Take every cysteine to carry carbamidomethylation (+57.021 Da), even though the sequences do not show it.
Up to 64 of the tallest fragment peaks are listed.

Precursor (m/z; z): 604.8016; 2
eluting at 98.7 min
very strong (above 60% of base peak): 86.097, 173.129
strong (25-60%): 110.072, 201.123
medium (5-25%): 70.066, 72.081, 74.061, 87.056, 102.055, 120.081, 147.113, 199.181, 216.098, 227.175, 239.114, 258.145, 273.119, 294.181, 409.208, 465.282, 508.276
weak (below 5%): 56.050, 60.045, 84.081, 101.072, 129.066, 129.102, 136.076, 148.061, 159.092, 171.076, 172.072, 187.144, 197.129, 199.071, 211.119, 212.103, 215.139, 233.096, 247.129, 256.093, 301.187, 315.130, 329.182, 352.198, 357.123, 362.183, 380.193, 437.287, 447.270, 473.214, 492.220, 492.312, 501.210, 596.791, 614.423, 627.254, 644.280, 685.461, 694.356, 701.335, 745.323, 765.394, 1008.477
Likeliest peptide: SLGADAWVDFK (99%)
Mods: none; Chemical formula: C56H81N13O17; Cleavages seen: 9 of 10; Stretches of unproven order: S1-L2
Assigned peaks:
  173.129 a2
  86.097 immonium L/I
  201.123 b2
  258.145 b3
  72.081 immonium V
  120.081 immonium F
  294.181 y2
  409.208 y3
  147.113 y1
  508.276 y4
  694.356 y5
  329.182 b4
  129.102 y1-H2O
  301.187 a4
  101.072 internal GA-CO
  129.066 internal GA
  159.092 immonium W
  765.394 y6
  315.130 internal GADA
  60.045 a1
  84.081 immonium K-NH3
  1008.477 y9

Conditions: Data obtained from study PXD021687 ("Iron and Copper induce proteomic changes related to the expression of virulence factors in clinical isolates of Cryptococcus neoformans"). The sample derives from Cryptococcus neoformans VNI. Experimental condition: strain: clinical isolate 2807 (VNI); material: cytoplasmic protein extract of yeast cells; medium: minimal medium. Protease used: trypsin. The instrument in this experiment was Q Exactive HF.